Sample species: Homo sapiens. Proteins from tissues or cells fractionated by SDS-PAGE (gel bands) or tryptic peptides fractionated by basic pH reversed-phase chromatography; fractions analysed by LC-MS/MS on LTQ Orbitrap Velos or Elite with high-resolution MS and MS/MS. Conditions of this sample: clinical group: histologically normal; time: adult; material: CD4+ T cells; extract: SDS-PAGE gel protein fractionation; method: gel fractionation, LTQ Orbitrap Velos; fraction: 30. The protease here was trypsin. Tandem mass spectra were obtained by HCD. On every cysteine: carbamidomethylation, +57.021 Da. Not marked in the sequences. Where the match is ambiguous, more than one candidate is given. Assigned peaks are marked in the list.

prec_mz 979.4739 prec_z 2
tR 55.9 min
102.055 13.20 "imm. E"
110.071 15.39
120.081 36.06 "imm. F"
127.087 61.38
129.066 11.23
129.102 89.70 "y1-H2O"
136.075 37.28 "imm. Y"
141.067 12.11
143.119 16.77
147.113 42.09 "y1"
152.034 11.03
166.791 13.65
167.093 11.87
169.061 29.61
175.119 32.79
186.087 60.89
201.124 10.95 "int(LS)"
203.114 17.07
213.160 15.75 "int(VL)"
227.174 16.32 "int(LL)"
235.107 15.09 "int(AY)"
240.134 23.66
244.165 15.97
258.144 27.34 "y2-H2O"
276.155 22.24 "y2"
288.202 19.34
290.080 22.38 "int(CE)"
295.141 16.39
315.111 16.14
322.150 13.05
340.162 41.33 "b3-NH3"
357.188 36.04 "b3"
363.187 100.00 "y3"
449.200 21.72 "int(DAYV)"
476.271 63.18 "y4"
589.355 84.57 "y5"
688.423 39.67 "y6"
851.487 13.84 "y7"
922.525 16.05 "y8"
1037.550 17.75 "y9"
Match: [Carbamyl]-GQKCEFQDAYVLLSEK
Confidence in the match: 70%
Lower-ranked matches: GQK[Carbamyl]CEFQDAYVLLSEK [30%]
The doubt is over which residue is modified.
Source protein: 60 kDa heat shock protein, mitochondrial (HSPD1, P10809) | Organism: Homo sapiens